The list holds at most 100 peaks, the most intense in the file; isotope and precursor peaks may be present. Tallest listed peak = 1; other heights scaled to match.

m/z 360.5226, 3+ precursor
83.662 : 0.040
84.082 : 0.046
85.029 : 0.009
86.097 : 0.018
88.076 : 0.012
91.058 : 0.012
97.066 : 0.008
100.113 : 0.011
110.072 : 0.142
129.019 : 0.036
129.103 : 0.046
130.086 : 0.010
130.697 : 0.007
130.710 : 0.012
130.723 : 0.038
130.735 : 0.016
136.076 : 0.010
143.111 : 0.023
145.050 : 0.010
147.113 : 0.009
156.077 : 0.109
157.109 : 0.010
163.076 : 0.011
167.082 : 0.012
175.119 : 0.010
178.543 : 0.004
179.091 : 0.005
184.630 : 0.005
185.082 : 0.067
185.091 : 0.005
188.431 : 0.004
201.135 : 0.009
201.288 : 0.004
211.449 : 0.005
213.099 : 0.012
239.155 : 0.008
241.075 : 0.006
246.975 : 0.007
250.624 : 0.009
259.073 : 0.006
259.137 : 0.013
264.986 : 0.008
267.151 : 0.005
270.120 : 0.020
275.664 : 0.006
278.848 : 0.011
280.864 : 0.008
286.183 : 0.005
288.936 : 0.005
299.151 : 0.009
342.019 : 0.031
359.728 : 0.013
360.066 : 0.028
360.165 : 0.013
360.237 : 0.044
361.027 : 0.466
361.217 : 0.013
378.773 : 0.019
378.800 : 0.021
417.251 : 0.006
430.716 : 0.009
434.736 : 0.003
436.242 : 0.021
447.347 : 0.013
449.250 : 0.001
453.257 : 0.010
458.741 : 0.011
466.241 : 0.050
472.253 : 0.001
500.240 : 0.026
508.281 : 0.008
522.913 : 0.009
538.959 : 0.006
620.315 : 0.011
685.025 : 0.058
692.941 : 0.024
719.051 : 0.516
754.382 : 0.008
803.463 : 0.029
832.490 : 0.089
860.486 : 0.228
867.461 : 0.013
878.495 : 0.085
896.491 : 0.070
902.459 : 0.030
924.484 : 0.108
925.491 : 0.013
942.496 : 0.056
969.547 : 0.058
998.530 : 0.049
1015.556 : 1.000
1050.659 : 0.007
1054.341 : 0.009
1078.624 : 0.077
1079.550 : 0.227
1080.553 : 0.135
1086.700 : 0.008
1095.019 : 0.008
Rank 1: RRM[+15.9949]GPPVGGH
Estimated probability: 0.90
Precursor mass error: +0.5 ppm
Matched intensity: 27%
Protein match: Heterogeneous nuclear ribonucleoprotein L (HNRNPL, P14866)
Protein positions: 343-352
Precursor neutral mass: 1078.546 Da
Order taken from the database: P6-V7
Marked peaks: 156.077 y1, 213.099 y2, 270.120 y3, 466.241 y5, 620.315 y7, 157.109 b2++, 259.137 b4++, 867.461 b8, 924.484 b9, 500.240 b4-NH3, 250.624 b4-NH3++, 299.151 b5-NH3++, 803.463 b8-CH4SO, 860.486 b9-CH4SO, 896.491 a9, 1079.550 precursor, 110.072 Imm-H, 925.491 b9 isotope, 1080.553 precursor isotope

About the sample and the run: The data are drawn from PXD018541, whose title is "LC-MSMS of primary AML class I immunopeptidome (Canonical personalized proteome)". Sampled organism(s): Homo sapiens. Sample conditions: material: xenograft tumor from NSG mouse; clinical group: acute myeloid leukemia; extract: MHC class I peptides. The experiment did not involve protease digestion of the sample. Spectrometer: Q Exactive HF.